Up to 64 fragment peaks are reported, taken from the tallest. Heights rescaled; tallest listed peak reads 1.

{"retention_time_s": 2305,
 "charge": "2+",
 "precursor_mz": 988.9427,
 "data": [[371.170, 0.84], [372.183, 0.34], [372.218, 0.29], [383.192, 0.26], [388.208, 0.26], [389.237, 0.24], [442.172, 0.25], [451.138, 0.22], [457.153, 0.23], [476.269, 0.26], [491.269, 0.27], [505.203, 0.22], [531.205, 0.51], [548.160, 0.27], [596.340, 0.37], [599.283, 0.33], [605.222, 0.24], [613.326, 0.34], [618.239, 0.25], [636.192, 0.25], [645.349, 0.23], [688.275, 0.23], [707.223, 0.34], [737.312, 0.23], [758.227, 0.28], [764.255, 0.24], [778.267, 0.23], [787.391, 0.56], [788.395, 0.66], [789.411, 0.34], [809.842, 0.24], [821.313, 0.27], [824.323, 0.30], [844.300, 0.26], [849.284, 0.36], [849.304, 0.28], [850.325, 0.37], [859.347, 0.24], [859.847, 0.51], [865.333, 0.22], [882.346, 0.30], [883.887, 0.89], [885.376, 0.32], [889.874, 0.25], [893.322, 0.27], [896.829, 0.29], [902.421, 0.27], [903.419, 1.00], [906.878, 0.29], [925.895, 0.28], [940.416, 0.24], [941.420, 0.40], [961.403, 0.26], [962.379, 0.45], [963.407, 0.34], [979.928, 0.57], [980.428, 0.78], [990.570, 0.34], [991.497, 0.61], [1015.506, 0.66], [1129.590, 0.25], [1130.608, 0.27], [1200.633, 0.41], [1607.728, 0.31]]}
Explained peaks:
- y15²⁺, 883.89
- b3, 371.17
- precursor-NH3²⁺, 980.43
- y9, 1015.51
- precursor-H2O²⁺, 979.93
- y7, 787.39
- b4, 531.21
- b8, 962.38
- y5, 613.33
- y3-NH3, 372.22
- b16-H2O²⁺, 906.88
- b7, 849.30
- y8, 902.42
- y4, 476.27
- b5, 618.24
- b15²⁺, 859.35
- y3, 389.24
- y16²⁺, 940.42
- b6, 778.27
Ranking:
* PLC[+57.0215]C[+57.0215]SC[+57.0215]ALLDSSHSELK (near certain)
Theoretical neutral mass: 1975.8802 Da | Error: -4.7 ppm | Intensity explained: 36% | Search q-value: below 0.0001 | Taxon: Homo sapiens | Order not shown by the fragments: L16-K17

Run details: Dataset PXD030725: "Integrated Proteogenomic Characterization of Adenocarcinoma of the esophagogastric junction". The sample was taken from Homo sapiens. Experimental condition: material: esophagogastric junction tissue. Protein cleavage by trypsin. Spectra were acquired on autoflex.